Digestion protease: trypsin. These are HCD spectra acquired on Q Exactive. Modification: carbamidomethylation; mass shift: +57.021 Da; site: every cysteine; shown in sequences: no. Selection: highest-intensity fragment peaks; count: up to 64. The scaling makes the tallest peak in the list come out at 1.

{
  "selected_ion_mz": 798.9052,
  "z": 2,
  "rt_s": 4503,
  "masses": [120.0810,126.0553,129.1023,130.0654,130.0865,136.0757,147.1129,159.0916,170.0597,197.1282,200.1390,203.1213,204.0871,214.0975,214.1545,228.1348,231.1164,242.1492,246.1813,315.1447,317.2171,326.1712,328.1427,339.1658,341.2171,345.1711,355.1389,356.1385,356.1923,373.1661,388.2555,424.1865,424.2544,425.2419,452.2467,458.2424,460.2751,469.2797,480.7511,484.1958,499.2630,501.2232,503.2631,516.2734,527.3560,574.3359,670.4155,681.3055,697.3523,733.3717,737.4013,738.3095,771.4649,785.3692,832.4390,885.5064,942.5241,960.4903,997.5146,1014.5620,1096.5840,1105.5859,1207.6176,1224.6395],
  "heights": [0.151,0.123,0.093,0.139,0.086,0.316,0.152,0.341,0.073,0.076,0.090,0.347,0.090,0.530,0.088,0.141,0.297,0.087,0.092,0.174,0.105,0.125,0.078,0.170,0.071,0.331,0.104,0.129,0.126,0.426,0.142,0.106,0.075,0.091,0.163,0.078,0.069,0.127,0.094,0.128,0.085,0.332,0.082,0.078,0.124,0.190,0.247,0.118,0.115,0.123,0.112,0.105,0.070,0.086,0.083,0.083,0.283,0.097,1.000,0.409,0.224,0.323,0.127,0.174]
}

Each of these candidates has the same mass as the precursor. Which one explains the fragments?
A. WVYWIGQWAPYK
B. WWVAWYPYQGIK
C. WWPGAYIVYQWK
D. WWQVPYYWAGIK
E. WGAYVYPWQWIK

D (WWQVPYYWAGIK). b and y ions matched: 1 for A, 4 for B, 3 for C, 12 for D and 3 for E.

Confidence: 99%
Assigned peaks: y_1+ (147.1129); y_3+ (317.2171); y_4+ (388.2555); y_5+ (574.3359); y_6+ (737.4013); y_8+ (997.5146); y_8++ (499.2630); y_9+ (1096.5840); y_10+ (1224.6395); b_2+ (373.1661); b_3+ (501.2232); b_5+ (697.3523); y_1-H2O+ (129.1023); y_1-NH3+ (130.0865); y_10-NH3+ (1207.6176); b_3-NH3+ (484.1958); a_2+ (345.1711); internal VP (197.1282); internal QV-CO (200.1390); internal QV (228.1348); internal AGI (242.1492); internal WQ (315.1447); internal PYY (424.1865); internal PYYWA (681.3055); Imm-Y (136.0757); Imm-W (159.0916)
Likely co-fragmented peptide: MVVGAFGAVAGAASVYGNTPIDVVK (3+), giving b_2+ (231.1164); y_2+ (246.1813); b_5+ (458.2424); y_4+ (460.2751); y_6+ (670.4155); b_8+ (733.3717); y_7+ (771.4649); b_9+ (832.4390); y_8+ (885.5064); y_9+ (942.5241); y_10+ (1105.5859)